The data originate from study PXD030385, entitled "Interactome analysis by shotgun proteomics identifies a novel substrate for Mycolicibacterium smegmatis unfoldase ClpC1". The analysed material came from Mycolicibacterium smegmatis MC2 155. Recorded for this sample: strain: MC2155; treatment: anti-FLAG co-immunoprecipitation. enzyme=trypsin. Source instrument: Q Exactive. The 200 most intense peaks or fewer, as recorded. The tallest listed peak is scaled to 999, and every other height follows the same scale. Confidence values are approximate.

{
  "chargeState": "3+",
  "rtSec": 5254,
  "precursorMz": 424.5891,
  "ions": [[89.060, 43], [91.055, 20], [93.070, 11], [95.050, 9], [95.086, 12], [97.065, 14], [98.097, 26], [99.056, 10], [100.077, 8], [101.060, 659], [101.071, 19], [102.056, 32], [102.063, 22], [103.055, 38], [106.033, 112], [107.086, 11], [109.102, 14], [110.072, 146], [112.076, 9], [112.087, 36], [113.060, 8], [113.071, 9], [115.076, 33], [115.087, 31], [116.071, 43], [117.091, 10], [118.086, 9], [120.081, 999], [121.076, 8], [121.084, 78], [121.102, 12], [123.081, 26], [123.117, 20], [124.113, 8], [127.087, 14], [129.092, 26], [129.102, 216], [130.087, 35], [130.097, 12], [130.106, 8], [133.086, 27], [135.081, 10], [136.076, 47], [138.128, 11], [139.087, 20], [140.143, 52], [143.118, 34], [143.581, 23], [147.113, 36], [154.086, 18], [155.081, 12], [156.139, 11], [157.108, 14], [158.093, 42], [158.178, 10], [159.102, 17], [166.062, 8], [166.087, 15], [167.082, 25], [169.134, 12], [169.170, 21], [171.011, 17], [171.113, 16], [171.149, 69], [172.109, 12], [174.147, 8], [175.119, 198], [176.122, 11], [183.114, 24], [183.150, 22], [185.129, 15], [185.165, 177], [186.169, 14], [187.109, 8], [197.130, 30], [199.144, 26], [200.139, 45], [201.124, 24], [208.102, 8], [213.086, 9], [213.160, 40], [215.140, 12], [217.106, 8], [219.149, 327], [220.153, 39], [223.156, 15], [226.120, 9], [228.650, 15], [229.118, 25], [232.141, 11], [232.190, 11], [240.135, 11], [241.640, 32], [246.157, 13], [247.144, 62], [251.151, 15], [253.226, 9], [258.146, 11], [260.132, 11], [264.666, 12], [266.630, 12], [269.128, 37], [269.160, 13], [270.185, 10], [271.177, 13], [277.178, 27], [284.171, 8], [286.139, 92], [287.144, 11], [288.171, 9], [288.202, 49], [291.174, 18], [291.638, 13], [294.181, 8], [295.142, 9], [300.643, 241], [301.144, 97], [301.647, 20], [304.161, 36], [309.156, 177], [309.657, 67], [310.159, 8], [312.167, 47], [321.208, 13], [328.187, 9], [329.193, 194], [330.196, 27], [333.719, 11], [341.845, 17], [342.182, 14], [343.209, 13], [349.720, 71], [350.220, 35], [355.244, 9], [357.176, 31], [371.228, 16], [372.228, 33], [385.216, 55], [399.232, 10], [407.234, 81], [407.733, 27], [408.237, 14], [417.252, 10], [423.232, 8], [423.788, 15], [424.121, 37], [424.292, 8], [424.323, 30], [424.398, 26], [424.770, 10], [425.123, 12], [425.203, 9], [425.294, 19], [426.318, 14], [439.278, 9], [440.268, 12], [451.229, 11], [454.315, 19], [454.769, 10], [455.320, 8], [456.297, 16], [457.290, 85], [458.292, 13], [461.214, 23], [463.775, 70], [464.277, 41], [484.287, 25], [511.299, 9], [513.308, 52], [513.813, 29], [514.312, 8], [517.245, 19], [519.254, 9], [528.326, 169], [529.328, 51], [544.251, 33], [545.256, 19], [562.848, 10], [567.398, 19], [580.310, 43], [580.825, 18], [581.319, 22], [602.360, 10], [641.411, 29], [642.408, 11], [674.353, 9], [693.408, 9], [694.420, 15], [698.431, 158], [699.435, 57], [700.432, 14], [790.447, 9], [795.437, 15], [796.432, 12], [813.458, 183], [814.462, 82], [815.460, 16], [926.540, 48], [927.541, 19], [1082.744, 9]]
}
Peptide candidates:
- FVVLDGLAKPGR: 0.99
Modified residues: none
Monoisotopic mass: 1270.7398 Da
Bonds covered: 11 of 11
Taxon: Mycolicibacterium smegmatis
Residues the ladder does not order: none
Peak assignments:
- imm F, 120.081
- a2, 219.149
- y1, 175.119
- y3, 329.193
- y8, 813.458
- VL-CO internal, 185.165
- y5, 528.326
- y7, 698.431
- LDG internal, 286.139
- y4, 457.290
- y8 isotope, 814.462
- y8 2+, 407.234
- imm F isotope, 121.084
- y7 2+, 349.720
- y9 2+, 463.775
- VV-CO internal, 171.149
- b2, 247.144
- y7 isotope, 699.435
- y10 2+, 513.308
- y5 isotope, 529.328
- y9, 926.540
- y3-NH3, 312.167
- AK internal, 200.139
- y1-NH3, 158.093
- y9 2+ isotope, 464.277
- VL internal, 213.160
- a2 isotope, 220.153
- imm R-NH3, 112.087
- y7 2+ isotope, 350.220
- GL-CO internal, 143.118
- DGLA internal, 357.176
- y10 2+ isotope, 513.813
- y6, 641.411
- y8 2+ isotope, 407.733
- y3 isotope, 330.196
- VV internal, 199.144
- LD internal, 229.118
- LD-CO internal, 201.124
- y9 isotope, 927.541
- GL internal, 171.113
- y8 2nd isotope, 815.460
- LA internal, 185.129
- PG-CO internal, 127.087
- y8 2+ 2nd isotope, 408.237
- VL-CO internal isotope, 186.169
- y1-H2O, 157.108
- y7 2nd isotope, 700.432
- y6 2+, 321.208
- y4 isotope, 458.292
- PG internal, 155.081
- y5 2+, 264.666
- LDG internal isotope, 287.144
- y1 isotope, 176.122
- y2, 232.141
- y11 2+, 562.848
- y9-H2O 2+, 454.769
- VLD internal, 328.187
- y4-H2O, 439.278
- y5-NH3, 511.299
- y10 2+ 2nd isotope, 514.312